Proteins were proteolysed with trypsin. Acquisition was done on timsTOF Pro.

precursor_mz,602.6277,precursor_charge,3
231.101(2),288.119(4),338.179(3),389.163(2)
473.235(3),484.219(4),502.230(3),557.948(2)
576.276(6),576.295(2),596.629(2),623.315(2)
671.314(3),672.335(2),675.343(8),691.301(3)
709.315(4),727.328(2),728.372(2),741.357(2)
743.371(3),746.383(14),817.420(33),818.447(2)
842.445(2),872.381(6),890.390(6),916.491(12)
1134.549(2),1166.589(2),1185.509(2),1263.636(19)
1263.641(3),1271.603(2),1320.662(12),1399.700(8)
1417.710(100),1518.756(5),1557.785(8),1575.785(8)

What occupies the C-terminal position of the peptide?
Lysine, symbol K.

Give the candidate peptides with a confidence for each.
TEGTPGPSYVAAVYEHK (confidence 0.99)

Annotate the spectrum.
y13 at 1417.710, y7 at 817.420, y11 at 1263.636, y6 at 746.383, y8 at 916.491, y12 at 1320.662, y13-H2O at 1399.700, y15-H2O at 1557.785, y15 at 1575.785, y5 at 675.343, b9 at 890.390, b9-H2O at 872.381, y4 at 576.276, y14 at 1518.756, b3 at 288.119, b8-H2O at 709.315, internal PGPSY at 502.230, y5^2 at 338.179, y6-H2O at 728.372, b2 at 231.101, precursor-H2O^3 at 596.629, y10 at 1166.589, b4 at 389.163, y11-H2O^2 at 623.315, b8 at 727.328

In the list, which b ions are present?
b2, b3, b4, b8 and b9.

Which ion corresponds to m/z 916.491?
m/z: 916.491 | Ion: y8 | Description: the last 8 residues (VAAVYEHK), charge 1+